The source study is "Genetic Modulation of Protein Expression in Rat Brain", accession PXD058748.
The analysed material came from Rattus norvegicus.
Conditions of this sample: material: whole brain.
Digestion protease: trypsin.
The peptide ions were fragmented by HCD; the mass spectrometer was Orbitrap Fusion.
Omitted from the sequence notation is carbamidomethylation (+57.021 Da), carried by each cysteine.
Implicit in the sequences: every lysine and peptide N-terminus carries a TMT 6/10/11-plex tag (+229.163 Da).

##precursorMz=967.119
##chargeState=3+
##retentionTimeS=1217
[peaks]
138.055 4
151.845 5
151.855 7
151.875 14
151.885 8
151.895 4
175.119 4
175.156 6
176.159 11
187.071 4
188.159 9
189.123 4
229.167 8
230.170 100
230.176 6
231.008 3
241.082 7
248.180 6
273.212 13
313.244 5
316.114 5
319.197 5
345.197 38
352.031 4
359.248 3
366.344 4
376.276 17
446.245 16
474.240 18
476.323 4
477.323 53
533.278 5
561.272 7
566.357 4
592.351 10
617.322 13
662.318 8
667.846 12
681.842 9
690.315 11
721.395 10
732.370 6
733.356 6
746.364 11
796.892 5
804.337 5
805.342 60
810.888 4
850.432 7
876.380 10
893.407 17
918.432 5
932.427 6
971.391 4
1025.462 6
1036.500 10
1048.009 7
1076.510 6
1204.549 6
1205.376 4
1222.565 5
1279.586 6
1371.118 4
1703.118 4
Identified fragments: 376.28 y1 +K | 477.32 y2 +T | 592.35 y3 +D | 721.40 y4 +E | 850.43 y5 +E | 1036.50 y7 +GE | 1222.57 y9 +GE | 1279.59 y10 +G | 1048.01 y15++ | 345.20 b1 +D | 474.24 b2 +E | 561.27 b3 +S | 690.32 b4 +E | 805.34 b5 +D | 876.38 b6 +A | 617.32 b7++ +K | 681.84 b8++ +E | 746.36 b9++ +E | 810.89 b10++ +E | 932.43 b13++ +GGE | 1025.46 b15++ +GE | 359.25 y1-NH3 | 1204.55 y9-H2O | 446.25 a2 | 533.28 a3 | 662.32 a4 | 187.07 int(DA) | 316.11 int(EDA) | 230.17 intact tag
Best hit: DESEDAKEEEGGEGEEEDTK
Assignment confidence: very strong
Theoretical neutral mass: 2898.3347 Da | Share of listed intensity explained: 68% | Bonds covered: 17 of 19 | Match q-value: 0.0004 | Protein match: Neurofilament light polypeptide (Nefl, P19527) | Protein positions: 501-520 | Organism: Rattus norvegicus